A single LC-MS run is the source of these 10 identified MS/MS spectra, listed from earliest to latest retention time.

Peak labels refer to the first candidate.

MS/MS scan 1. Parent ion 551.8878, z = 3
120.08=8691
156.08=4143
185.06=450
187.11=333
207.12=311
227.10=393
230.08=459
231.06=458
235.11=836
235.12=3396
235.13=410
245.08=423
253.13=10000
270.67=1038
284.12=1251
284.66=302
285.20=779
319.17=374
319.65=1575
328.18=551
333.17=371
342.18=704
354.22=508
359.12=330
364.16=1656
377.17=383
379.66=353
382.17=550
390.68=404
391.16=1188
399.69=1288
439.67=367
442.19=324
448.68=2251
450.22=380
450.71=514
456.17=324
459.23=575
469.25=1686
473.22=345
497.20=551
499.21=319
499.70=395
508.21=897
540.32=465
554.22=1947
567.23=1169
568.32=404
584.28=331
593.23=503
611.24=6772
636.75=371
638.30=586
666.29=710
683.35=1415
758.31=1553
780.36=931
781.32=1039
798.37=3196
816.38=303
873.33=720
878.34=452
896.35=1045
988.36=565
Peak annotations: 156.08 y1; 253.13 y2; 382.17 y3; 497.20 y4; 554.22 y5; 611.24 y6; 758.31 y7; 379.66 y7++; 873.33 y8; 988.36 y9; 285.20 b2; 567.23 b4; 284.12 b4++; 666.29 b5; 781.32 b6; 391.16 b6++; 896.35 b7; 448.68 b7++; 636.75 b11++; 235.12 y2-H2O; 364.16 y3-H2O; 593.23 y6-H2O; 354.22 b3-H3PO4; 469.25 b4-H3PO4; 235.13 b4-H3PO4++; 568.32 b5-H3PO4; 284.66 b5-H3PO4++; 683.35 b6-H3PO4; 342.18 b6-H3PO4++; 798.37 b7-H3PO4; 878.34 b7-H2O; 399.69 b7-H3PO4++; 439.67 b7-H2O++; 473.22 b8-H3PO4++; 638.30 a5; 227.10 EP internal; 230.08 GGD internal; 231.06 DD internal; 245.08 DE internal; 359.12 GGDE internal; 120.08 immonium F
Shortlist:
#1 RKS[Phospho]DVDDFGGDEPH [0.98]
Modifications: phosphorylation on S3
Molecular formula: C65H97N20O29P
Theoretical neutral mass: 1652.6468 Da
Error: -3.2 ppm
Share of listed intensity explained: 84%
Neutral mass: 1652.642 Da

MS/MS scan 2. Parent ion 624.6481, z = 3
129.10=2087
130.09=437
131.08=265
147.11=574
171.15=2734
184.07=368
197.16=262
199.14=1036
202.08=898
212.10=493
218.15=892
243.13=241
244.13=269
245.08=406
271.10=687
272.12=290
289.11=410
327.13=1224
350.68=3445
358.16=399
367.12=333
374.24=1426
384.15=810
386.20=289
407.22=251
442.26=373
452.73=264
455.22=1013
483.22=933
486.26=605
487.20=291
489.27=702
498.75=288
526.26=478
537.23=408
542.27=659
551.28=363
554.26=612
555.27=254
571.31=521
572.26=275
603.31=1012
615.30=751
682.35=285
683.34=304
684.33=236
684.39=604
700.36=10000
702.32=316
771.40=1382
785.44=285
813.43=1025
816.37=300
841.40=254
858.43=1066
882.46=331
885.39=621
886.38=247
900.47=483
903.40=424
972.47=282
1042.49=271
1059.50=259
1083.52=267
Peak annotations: 147.11 y1; 218.15 y2; 374.24 y4; 489.27 y5; 603.31 y6; 700.36 y7; 350.68 y7++; 771.40 y8; 386.20 y8++; 858.43 y9; 972.47 y10; 1059.50 y11; 199.14 b2; 442.26 b4; 571.31 b5; 684.39 b6; 813.43 b7; 407.22 b7++; 900.47 b8; 551.28 b10++; 129.10 y1-H2O; 130.09 y1-NH3; 682.35 y7-H2O; 683.34 y7-NH3; 841.40 y9-NH3; 1042.49 y11-NH3; 882.46 b8-H2O; 498.75 b9-H2O++; 1083.52 b10-H2O; 542.27 b10-H2O++; 171.15 a2; 785.44 a7; 184.07 SN-H2O internal; 202.08 SN internal; 212.10 PN internal; 243.13 EL internal; 244.13 KD internal; 245.08 DE internal; 271.10 SNS-H2O internal; 272.12 DGV internal; 289.11 SNS internal; 327.13 PND internal; 358.16 DEL internal; 384.15 PNDG internal; 483.22 PNDGV internal; 486.26 KDEL internal; 487.20 DELE internal; 554.26 PNDGVA internal
Shortlist:
#1 VVKDELESNSAPNDGVAK [0.99]
Modifications: none
Molecular formula: C78H130N22O31
Theoretical neutral mass: 1870.9272 Da
Error: -2.5 ppm
Share of listed intensity explained: 87%
Neutral mass: 1870.922 Da

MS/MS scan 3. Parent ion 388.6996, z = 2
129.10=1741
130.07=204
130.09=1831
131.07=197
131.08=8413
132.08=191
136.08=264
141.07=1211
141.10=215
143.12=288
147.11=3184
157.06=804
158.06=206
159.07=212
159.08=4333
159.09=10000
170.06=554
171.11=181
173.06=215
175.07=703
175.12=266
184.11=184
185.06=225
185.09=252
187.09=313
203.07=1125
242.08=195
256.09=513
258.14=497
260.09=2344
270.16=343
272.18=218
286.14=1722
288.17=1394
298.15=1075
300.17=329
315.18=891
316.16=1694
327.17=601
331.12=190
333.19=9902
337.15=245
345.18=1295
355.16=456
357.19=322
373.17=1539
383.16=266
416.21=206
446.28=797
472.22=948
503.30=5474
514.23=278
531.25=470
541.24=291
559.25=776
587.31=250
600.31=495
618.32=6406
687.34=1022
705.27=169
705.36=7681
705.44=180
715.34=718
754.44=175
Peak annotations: 147.11 y1; 333.19 y2; 446.28 y3; 503.30 y4; 618.32 y5; 705.36 y6; 159.08 b2; 331.12 b4; 129.10 y1-H2O; 130.09 y1-NH3; 315.18 y2-H2O; 316.16 y2-NH3; 600.31 y5-H2O; 687.34 y6-H2O; 141.07 b2-H2O; 256.09 b3-H2O; 131.08 a2; 143.12 GL-CO internal; 171.11 GL internal; 173.06 DG internal; 175.07 SD-CO internal; 185.06 SD-H2O internal; 203.07 SD internal; 242.08 SDG-H2O internal; 260.09 SDG internal; 272.18 LW-CO internal; 286.14 DGL internal; 300.17 LW internal; 357.19 GLW internal; 373.17 SDGL internal; 472.22 DGLW internal; 159.09 immonium W
Shortlist:
#1 ASDGLWK [0.99]
Modifications: none
Molecular formula: C35H53N9O11
Theoretical neutral mass: 775.3865 Da
Error: -2.3 ppm
Share of listed intensity explained: 85%
Neutral mass: 775.385 Da

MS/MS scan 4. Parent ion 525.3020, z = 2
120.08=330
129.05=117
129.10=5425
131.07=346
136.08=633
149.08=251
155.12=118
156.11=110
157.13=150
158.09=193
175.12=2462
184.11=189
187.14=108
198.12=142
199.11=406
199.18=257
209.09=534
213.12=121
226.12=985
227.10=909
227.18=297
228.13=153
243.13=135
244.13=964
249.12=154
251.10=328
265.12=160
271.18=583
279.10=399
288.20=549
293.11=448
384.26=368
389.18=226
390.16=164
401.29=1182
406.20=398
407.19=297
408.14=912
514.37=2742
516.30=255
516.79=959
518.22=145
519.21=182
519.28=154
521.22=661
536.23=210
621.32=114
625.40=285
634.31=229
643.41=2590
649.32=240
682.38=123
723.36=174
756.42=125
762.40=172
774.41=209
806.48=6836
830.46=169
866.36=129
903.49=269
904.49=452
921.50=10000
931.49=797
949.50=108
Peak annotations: 175.12 y1; 288.20 y2; 401.29 y3; 514.37 y4; 643.41 y5; 806.48 y6; 921.50 y7; 244.13 b2; 407.19 b3; 536.23 b4; 649.32 b5; 762.40 b6; 158.09 y1-NH3; 271.18 y2-NH3; 384.26 y3-NH3; 625.40 y5-H2O; 903.49 y7-H2O; 226.12 b2-H2O; 227.10 b2-NH3; 389.18 b3-H2O; 390.16 b3-NH3; 518.22 b4-H2O; 519.21 b4-NH3; 621.32 a5; 516.30 parent-H2O++; 516.79 parent-NH3++; 199.18 II-CO internal; 227.18 II internal; 243.13 EI internal; 251.10 DY-CO internal; 265.12 YE-CO internal; 279.10 DY internal; 293.11 YE internal; 406.20 YEI internal; 408.14 DYE internal; 519.28 YEII internal; 521.22 DYEI internal; 136.08 immonium Y
Shortlist:
#1 KDYEIIIR [0.99]
Modifications: none
Molecular formula: C48H80N12O14
Theoretical neutral mass: 1048.5917 Da
Error: -2.1 ppm
Share of listed intensity explained: 78%
Neutral mass: 1048.589 Da

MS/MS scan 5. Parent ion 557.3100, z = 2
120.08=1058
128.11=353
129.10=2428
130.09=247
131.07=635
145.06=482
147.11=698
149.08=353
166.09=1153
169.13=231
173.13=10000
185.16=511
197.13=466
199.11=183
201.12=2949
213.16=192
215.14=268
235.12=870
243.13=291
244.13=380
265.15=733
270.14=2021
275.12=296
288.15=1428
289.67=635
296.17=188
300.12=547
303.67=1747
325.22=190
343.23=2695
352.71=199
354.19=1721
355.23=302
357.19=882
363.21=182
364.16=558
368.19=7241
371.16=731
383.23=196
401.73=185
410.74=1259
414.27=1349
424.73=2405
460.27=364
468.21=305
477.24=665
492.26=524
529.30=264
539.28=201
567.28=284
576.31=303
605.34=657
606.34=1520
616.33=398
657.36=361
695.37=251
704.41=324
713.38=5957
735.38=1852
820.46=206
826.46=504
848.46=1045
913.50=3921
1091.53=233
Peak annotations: 147.11 y1; 343.23 y3; 414.27 y4; 529.30 y5; 265.15 y5++; 616.33 y6; 713.38 y7; 357.19 y7++; 826.46 y8; 913.50 y9; 201.12 b2; 288.15 b3; 129.10 y1-H2O; 130.09 y1-NH3; 325.22 y3-H2O; 695.37 y7-H2O; 270.14 b3-H2O; 383.23 b4-H2O; 173.13 a2; 169.13 PV-CO internal; 197.13 PV internal; 300.12 PSD internal; 371.16 PSDA internal; 468.21 PSDAP internal; 567.28 PSDAPV internal
Shortlist:
#1 TVSLPSDAPVK [0.99]
Modifications: none
Molecular formula: C49H84N12O17
Theoretical neutral mass: 1112.6077 Da
Error: -2.1 ppm
Share of listed intensity explained: 55%
Neutral mass: 1112.605 Da

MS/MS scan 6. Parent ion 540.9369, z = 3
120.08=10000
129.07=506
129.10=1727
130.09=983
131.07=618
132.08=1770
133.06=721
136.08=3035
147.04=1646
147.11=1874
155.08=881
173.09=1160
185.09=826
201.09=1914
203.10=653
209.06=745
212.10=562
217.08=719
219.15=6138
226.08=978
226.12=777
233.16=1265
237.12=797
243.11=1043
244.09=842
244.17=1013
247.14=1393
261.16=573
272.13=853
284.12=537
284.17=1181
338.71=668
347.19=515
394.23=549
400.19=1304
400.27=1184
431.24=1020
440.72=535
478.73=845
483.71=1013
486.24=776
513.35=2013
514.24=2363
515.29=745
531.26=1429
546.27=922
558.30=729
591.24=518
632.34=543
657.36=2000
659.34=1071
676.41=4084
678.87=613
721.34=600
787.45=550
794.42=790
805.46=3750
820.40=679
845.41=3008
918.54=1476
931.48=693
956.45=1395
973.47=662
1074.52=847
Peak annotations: 147.11 y1; 244.17 y2; 400.27 y3; 513.35 y4; 676.41 y5; 338.71 y5++; 805.46 y6; 918.54 y7; 243.11 b2; 129.10 y1-H2O; 130.09 y1-NH3; 787.45 y6-H2O; 394.23 y6-H2O++; 515.29 y8-NH3++; 226.08 b2-NH3; 136.08 immonium Y
Shortlist:
#1 NQDTDQLEYLRPK as its M+1 isotope [0.95]
Modifications: none
Molecular formula: C69H110N20O25
Theoretical neutral mass: 1618.7951 Da
Share of listed intensity explained: 29%
Neutral mass: 1619.789 Da (M+1 peak)

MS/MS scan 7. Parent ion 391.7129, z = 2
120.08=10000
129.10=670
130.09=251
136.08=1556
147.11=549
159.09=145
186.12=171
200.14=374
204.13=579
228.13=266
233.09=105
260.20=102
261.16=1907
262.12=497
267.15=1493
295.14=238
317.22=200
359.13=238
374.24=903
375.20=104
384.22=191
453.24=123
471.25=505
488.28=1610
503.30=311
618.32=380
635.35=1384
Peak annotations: 147.11 y1; 204.13 y2; 261.16 y3; 374.24 y4; 488.28 y5; 635.35 y6; 295.14 b2; 129.10 y1-H2O; 130.09 y1-NH3; 186.12 y2-H2O; 471.25 y5-NH3; 618.32 y6-NH3; 267.15 a2; 200.14 NL-CO internal; 228.13 NL internal; 262.12 FN internal; 375.20 FNL internal; 120.08 immonium F
Shortlist:
#1 FFNLGGK [0.99]
Modifications: none
Molecular formula: C38H55N9O9
Theoretical neutral mass: 781.4123 Da
Error: -1.3 ppm
Share of listed intensity explained: 88%
Neutral mass: 781.411 Da

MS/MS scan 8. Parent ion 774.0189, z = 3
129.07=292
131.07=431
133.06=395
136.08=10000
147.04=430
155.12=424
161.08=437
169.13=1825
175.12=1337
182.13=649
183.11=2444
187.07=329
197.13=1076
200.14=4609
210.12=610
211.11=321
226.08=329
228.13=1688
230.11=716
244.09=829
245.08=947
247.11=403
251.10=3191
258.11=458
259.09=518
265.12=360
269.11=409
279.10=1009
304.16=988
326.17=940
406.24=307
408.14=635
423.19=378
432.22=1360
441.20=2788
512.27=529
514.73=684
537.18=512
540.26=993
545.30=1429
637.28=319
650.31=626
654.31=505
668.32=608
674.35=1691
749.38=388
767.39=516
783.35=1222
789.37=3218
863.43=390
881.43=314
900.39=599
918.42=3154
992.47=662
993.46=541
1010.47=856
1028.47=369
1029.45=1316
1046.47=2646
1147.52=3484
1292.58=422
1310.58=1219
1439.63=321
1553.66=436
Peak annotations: 175.12 y1; 304.16 y2; 432.22 y3; 545.30 y4; 674.35 y5; 789.37 y6; 918.42 y7; 1046.47 y8; 1147.52 y9; 1310.58 y10; 1439.63 y11; 1553.66 y12; 228.13 b2; 668.32 b6; 767.39 b7; 881.43 b8; 1010.47 b9; 1028.47 y8-H2O; 1029.45 y8-NH3; 514.73 y8-H2O++; 1292.58 y10-H2O; 210.12 b2-H2O; 211.11 b2-NH3; 406.24 b4-H2O; 650.31 b6-H2O; 749.38 b7-H2O; 863.43 b8-H2O; 992.47 b9-H2O; 993.46 b9-NH3; 200.14 a2; 169.13 VP-CO internal; 197.13 VP internal; 226.08 NE-H2O internal; 230.11 TQ internal; 244.09 NE internal; 245.08 ED internal; 247.11 YT-H2O internal; 258.11 QE internal; 265.12 YT internal; 326.17 PVE internal; 441.20 PVED internal; 540.26 PVEDV internal; 654.31 PVEDVN internal; 136.08 immonium Y
Shortlist:
#1 QVPVEDVNEYTQEDELQER [0.99]
Modifications: none
Molecular formula: C97H150N26O40
Theoretical neutral mass: 2319.0503 Da
Error: -6.6 ppm
Share of listed intensity explained: 79%
Neutral mass: 2319.035 Da

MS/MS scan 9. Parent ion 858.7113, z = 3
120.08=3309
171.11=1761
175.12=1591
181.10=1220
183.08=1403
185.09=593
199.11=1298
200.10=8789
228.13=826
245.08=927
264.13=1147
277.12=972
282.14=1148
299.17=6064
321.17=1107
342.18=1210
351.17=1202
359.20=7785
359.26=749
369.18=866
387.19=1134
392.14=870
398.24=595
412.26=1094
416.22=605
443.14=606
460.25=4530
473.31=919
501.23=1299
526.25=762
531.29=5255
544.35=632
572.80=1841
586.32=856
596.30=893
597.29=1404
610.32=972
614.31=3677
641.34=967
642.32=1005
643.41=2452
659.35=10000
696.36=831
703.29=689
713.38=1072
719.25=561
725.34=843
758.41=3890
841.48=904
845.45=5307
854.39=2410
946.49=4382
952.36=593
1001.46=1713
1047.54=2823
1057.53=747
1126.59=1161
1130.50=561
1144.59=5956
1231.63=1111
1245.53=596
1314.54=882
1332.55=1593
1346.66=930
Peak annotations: 175.12 y1; 359.20 y3; 460.25 y4; 531.29 y5; 659.35 y6; 758.41 y7; 845.45 y8; 946.49 y9; 1047.54 y10; 1144.59 y11; 572.80 y11++; 1231.63 y12; 1346.66 y13; 200.10 b2; 299.17 b3; 412.26 b4; 952.36 b8; 342.18 y3-NH3; 641.34 y6-H2O; 642.32 y6-NH3; 321.17 y6-H2O++; 1126.59 y11-H2O; 183.08 b2-NH3; 282.14 b3-NH3; 610.32 b6-H3PO4; 725.34 b7-H3PO4; 854.39 b8-H3PO4; 1001.46 b9-H3PO4; 1130.50 b10-H3PO4; 1245.53 b11-H3PO4; 1332.55 b12-H3PO4; 171.11 PT-CO internal; 181.10 PT-H2O internal; 185.09 SP internal; 199.11 PT internal; 228.13 QV internal; 245.08 ED internal; 277.12 EF internal; 387.19 SPTT internal; 392.14 DEF internal; 614.31 PTTSVQ internal; 120.08 immonium F
Shortlist:
#1 AQVIS[Phospho]EDEFEDSPTTSVQATPSR [0.95]
Modifications: phosphorylation on S5
Molecular formula: C104H165N28O46P
Theoretical neutral mass: 2573.1170 Da
Error: -1.9 ppm
Share of listed intensity explained: 84%
Neutral mass: 2573.112 Da

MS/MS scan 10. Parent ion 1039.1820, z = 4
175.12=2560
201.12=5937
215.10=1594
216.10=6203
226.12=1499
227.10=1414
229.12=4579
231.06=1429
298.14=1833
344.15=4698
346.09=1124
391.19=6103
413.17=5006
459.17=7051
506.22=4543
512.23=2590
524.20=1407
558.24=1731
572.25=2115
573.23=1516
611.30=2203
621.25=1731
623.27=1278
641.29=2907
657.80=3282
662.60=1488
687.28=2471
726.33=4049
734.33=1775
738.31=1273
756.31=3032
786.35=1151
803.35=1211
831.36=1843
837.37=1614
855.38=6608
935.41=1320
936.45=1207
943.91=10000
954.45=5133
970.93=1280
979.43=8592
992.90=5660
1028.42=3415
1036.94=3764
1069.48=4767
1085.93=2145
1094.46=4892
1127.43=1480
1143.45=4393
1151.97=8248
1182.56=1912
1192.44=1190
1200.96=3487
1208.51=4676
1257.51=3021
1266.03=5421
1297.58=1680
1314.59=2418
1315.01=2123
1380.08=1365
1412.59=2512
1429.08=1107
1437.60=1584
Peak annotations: 175.12 y1; 391.19 y3; 506.22 y4; 621.25 y5; 734.33 y6; 1127.43 y9; 992.90 y16++; 1028.42 y17++; 1085.93 y18++; 1143.45 y19++; 1200.96 y20++; 1257.51 y21++; 1315.01 y22++; 216.10 b2; 344.15 b3; 641.29 b6; 756.31 b7; 855.38 b8; 954.45 b9; 1069.48 b10; 1182.56 b11; 1297.58 b12; 803.35 y7-H3PO4; 1314.59 y11-H3PO4; 657.80 y11-H3PO4++; 831.36 y14-H3PO4++; 943.91 y16-H3PO4++; 979.43 y17-H3PO4++; 1036.94 y18-H3PO4++; 1094.46 y19-H3PO4++; 1151.97 y20-H3PO4++; 1192.44 y20-NH3++; 1208.51 y21-H3PO4++; 1266.03 y22-H3PO4++; 1380.08 y24-H3PO4++; 1437.60 y25-H3PO4++; 738.31 b7-H2O; 837.37 b8-H2O; 201.12 DI-CO internal; 215.10 DV internal; 226.12 QP internal; 227.10 PE internal; 229.12 DI internal; 231.06 DD internal; 298.14 PEA internal; 346.09 DDD internal; 413.17 PEAD internal; 459.17 DIDD internal; 512.23 PEADV internal; 611.30 PEADVV internal
Shortlist:
#1 SQQPEADVVDIDDLDLDDDAPQTMDERPES[Phospho]IDDSER [0.98]
Modifications: phosphorylation on S30
Molecular formula: C164H258N45O77PS
Theoretical neutral mass: 4152.7114 Da
Error: -3.0 ppm
Share of listed intensity explained: 88%
Neutral mass: 4152.699 Da

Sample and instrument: Species of origin: Marchantia polymorpha. Enzyme: trypsin. The peptide ions were fragmented by HCD; the mass spectrometer was Orbitrap Exploris 480.